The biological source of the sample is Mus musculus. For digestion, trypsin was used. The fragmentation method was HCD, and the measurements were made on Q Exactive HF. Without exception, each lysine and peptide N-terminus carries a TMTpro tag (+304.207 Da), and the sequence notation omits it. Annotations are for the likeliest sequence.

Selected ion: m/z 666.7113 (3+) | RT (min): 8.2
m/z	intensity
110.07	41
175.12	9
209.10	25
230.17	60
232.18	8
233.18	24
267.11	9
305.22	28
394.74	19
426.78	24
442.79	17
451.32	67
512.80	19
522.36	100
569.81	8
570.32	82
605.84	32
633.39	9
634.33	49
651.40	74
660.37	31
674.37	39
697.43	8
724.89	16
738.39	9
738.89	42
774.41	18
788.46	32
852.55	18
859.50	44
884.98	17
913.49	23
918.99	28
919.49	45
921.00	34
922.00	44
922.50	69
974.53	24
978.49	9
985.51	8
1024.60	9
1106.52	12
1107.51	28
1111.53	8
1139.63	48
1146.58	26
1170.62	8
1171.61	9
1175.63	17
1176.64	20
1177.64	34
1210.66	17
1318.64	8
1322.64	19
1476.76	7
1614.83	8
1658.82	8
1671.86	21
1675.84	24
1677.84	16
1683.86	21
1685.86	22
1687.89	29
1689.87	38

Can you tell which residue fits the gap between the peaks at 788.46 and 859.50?
The gap amounts to 71.04; the matching residue is alanine (A) at residue mass 71.04.

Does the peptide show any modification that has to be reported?
Modifications to report: none.

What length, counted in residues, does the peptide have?
Residue count: 10.

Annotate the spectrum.
y1 +K 451.32
y2 +A 522.36
y3 +E 651.40
y4 +H 788.46
y4++ 394.74
y5 +A 859.50
y6 +D 974.53
y8 +GD 1146.58
b2 +KD 852.55
b2++ 426.78
b4 +GD 1024.60
b4++ 512.80
b5 +D 1139.63
b5++ 570.32
b6 +A 1210.66
b6++ 605.84
b7++ +H 674.37
b8 +E 1476.76
b8++ 738.89
b9++ +A 774.41
y3-H2O 633.39
int(AH) 209.10
int(HE) 267.11
imm H 110.07
tag ion 305.22

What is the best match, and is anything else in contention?
KDGDDAHEAK (0.99)

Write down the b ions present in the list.
b2, b4, b5, b6, b7, b8 and b9.

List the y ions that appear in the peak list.
y1, y2, y3, y4, y5, y6 and y8.

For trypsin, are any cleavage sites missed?
Yes, 1: after K1.

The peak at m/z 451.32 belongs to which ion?
Peak m/z 451.32 -> y1: the last residue (K), charge 1+.